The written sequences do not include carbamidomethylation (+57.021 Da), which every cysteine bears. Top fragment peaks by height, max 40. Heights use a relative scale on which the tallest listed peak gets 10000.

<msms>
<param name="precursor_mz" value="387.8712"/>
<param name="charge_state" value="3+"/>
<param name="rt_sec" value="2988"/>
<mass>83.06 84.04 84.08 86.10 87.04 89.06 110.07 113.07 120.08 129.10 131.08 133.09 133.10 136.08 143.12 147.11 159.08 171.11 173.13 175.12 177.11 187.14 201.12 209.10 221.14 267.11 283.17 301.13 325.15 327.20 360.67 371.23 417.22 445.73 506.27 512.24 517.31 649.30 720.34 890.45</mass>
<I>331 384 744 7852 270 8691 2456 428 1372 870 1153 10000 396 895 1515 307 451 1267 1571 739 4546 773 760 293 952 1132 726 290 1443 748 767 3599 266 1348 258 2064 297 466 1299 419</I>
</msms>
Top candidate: ASLGLAHSYSR
Estimated probability: 99%
Close rivals: n/a
PTMs: none | Theoretical neutral mass: 1160.5938 Da | Error: -1.8 ppm | Share of listed intensity explained: 39% | Cleavages seen: 6 of 10 | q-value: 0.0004 | Order not fixed by the main ion series: A1-S2, G4-L5, S8-S10
Fragment annotation: L/I immonium 86.10, H immonium 110.07, a_2 131.08, Y immonium 136.08, b_2 159.08, y_1 175.12, y_5++ 325.15, y_6++ 360.67, internal SLGL 371.23, y_8++ 445.73, y_4 512.24, y_5 649.30, y_6 720.34, y_8 890.45

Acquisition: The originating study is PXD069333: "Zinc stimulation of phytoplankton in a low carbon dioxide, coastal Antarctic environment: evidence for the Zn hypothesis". Recorded for this sample: organism: marine phytoplankton community (marine metagenome); material: seawater particulate biomass on GFF filter; setting: coastal Antarctic surface ocean, shipboard incubation; treatment: iron. The protease here was trypsin. Recorded on Orbitrap Fusion.